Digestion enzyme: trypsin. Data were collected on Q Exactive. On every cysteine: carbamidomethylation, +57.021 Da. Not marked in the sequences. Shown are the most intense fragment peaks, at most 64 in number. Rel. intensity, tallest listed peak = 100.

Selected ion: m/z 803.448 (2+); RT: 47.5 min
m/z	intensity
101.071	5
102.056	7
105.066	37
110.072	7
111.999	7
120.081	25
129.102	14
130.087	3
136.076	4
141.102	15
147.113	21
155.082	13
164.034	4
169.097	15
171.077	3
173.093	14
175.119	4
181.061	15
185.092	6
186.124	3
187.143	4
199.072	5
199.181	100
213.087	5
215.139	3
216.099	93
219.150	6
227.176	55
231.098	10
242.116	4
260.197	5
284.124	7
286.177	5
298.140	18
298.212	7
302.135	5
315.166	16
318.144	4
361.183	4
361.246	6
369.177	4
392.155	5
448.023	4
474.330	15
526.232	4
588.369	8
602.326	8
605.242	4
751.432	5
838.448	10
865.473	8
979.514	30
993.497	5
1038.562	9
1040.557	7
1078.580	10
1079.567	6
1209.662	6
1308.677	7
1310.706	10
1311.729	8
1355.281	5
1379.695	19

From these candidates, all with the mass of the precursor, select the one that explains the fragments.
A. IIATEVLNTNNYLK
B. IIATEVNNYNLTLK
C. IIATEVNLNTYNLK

Which one? B, IIATEVNNYNLTLK.

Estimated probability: 0.99
What each peak is: {"imm(E)": 102.056, "y_1-H2O": 129.102, "y_1-NH3": 130.087, "imm(Y)": 136.076, "y_1": 147.113, "a_2": 199.181, "b_2": 227.176, "y_2": 260.197, "internal ATE-H2O": 284.124, "internal IAT": 286.177, "b_3": 298.212, "internal ATE": 302.135, "y_3": 361.246, "internal NNY": 392.155, "y_4": 474.330, "y_5": 588.369, "y_6": 751.432, "y_7": 865.473, "y_8": 979.514, "y_9": 1078.580, "y_11": 1308.677, "y_12": 1379.695}